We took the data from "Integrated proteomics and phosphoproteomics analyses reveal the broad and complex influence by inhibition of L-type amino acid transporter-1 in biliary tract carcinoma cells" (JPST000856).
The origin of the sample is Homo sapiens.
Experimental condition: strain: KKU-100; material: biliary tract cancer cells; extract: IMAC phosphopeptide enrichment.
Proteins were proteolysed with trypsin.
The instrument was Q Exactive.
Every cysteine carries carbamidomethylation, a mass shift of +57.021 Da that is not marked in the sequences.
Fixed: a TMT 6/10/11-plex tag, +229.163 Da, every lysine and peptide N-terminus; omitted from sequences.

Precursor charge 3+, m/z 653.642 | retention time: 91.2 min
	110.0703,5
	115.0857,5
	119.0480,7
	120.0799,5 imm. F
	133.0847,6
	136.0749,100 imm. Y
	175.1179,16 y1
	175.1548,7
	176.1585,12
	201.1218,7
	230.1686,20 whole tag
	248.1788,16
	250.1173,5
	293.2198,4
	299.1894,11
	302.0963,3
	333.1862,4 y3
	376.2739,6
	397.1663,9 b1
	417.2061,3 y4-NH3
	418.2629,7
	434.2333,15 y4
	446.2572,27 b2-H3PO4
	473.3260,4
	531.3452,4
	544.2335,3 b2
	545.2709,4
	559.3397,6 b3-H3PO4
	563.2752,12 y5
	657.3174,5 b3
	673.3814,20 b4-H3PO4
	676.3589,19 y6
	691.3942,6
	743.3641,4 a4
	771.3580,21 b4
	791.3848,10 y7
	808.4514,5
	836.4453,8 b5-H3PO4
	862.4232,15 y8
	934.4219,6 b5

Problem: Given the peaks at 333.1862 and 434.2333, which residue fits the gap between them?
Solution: The gap comes to 101.0471. The residue that fits is threonine (T), residue mass 101.0477.

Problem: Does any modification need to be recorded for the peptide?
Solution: Yes. What should be reported: phosphorylation on S1.

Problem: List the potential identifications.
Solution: S(ph)FLNYYADLETSAR
Confidence: firm, 99%
Close rivals: none close

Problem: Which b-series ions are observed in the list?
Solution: b1, b2, b3, b4 and b5.